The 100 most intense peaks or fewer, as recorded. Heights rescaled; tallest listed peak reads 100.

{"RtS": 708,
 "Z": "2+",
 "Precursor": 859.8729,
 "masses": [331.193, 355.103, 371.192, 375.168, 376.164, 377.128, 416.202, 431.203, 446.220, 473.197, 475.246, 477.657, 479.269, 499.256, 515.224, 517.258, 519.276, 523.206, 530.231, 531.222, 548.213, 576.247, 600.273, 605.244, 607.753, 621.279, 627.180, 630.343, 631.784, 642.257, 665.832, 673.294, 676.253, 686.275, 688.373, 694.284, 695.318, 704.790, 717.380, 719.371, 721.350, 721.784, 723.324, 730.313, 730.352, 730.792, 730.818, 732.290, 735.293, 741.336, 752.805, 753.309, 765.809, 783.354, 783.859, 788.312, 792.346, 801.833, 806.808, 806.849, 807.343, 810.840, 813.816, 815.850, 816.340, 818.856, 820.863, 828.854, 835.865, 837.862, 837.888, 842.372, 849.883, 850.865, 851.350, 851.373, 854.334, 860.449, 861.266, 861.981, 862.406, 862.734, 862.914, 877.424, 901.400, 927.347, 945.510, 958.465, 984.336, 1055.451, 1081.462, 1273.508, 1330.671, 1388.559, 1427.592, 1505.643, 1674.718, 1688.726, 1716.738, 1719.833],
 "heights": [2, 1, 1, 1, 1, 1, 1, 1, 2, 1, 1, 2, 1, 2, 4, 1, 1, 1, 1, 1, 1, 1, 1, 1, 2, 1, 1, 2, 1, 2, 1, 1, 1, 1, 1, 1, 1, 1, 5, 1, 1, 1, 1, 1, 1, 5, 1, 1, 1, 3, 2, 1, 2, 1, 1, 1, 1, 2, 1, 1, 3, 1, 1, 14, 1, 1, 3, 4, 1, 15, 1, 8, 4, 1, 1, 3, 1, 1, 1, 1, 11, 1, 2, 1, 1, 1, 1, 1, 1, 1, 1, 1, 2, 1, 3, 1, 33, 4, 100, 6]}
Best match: TIC[+57.0215]SASTADASIADPSK with an aluminium ion in place of three protons (+23.958 Da); the site is not settled
Probability: 0.40
Observed mass: 1717.731 Da
Ions assigned:
331.193,y(3)+
375.168,b(3)+
446.220,y(4)+
499.256,y(5)-H2O+
515.224,b(5)-H2O+
517.258,y(5)+
630.343,y(6)+
717.380,y(7)+
752.805,y(15)++
753.309,y(15)++ isotope
792.346,b(8)+
850.865,p-H2O++
851.373,p-NH3++
1081.462,y(11)-H2O+
1273.508,b(13)+
1388.559,b(14)+

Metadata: The analysed material came from Akkermansia muciniphila ATCC BAA-835. Conditions of this sample: strain: ATCC BAA-835; treatment: monoculture; medium: BHI base medium; material: cell pellet; time: 24 h. Proteolytic enzyme: trypsin. Measurements were performed with timsTOF Pro as the instrument.